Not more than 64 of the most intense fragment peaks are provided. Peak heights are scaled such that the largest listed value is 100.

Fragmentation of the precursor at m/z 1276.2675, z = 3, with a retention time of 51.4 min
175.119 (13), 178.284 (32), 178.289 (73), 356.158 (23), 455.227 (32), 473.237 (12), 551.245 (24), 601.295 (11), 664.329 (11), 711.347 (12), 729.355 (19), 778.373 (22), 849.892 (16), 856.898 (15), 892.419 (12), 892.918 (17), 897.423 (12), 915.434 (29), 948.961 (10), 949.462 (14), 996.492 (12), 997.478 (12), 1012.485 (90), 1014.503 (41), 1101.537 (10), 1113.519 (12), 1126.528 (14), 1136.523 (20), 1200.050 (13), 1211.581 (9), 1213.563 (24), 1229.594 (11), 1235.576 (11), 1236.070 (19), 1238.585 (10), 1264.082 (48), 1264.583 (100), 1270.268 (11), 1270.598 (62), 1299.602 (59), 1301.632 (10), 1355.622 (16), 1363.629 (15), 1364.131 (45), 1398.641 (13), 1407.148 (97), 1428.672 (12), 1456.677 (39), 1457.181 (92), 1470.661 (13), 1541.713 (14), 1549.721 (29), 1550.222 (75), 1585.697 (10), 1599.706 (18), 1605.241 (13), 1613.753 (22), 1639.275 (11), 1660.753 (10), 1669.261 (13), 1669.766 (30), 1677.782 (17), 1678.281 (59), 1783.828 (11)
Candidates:
- NGTTVQQWVSQAGAQDC[+57.0215]VLALENE[+14.0157]SNPHNLGGMMR [85%]
- other [15%]
Elemental formula: C158H252N50O55S3
Precursor error: +4.8 ppm
Share of listed intensity explained: 85%
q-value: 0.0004
Protein match: Uncharacterized tRNA/rRNA methyltransferase YfiF (yfiF, P0AGJ6)
Residues: 182-216
Species: Escherichia coli
Observed mass: 3825.781 Da
Labelled peaks: 175.119 (y1); 356.158 (b4-H2O); 455.227 (b5-H2O); 473.237 (b5); 551.245 (y5); 601.295 (b6); 664.329 (y6); 711.347 (b7-H2O); 729.355 (b7); 778.373 (y7); 856.898 (y15++); 892.419 (y16++); 892.918 (y16++ iso1); 897.423 (b8-H2O); 915.434 (b8); 948.961 (y17++); 949.462 (y17++ iso1); 996.492 (b9-H2O); 997.478 (b9-NH3); 1012.485 (y9); 1014.503 (b9); 1101.537 (b10); 1126.528 (y10); 1200.050 (y21++); 1211.581 (b11-H2O); 1213.563 (y11); 1229.594 (b11); 1235.576 (y22++); 1236.070 (y22++ iso1); 1264.082 (y23++); 1264.583 (y23++ iso1); 1270.268 (precursor-H2O+++); 1270.598 (precursor-NH3+++); 1299.602 (y24++); 1363.629 (y25++); 1364.131 (y25++ iso1); 1398.641 (y26-NH3++); 1407.148 (y26++); 1456.677 (y27++); 1457.181 (y27++ iso1); 1470.661 (y13); 1549.721 (y28++); 1550.222 (y28++ iso1); 1599.706 (y14); 1605.241 (y29-NH3++); 1613.753 (y29++); 1669.261 (y30-NH3++); 1669.766 (y30-NH3++ iso1); 1677.782 (y30++); 1678.281 (y30++ iso1); 1783.828 (y16)

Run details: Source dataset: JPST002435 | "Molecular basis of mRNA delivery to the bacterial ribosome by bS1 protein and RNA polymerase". The sample was obtained from Escherichia coli. Recorded for this sample: fraction: peptide SEC fraction 6. Digestion enzyme: trypsin. Run on Orbitrap Fusion Lumos, fragmented with HCD.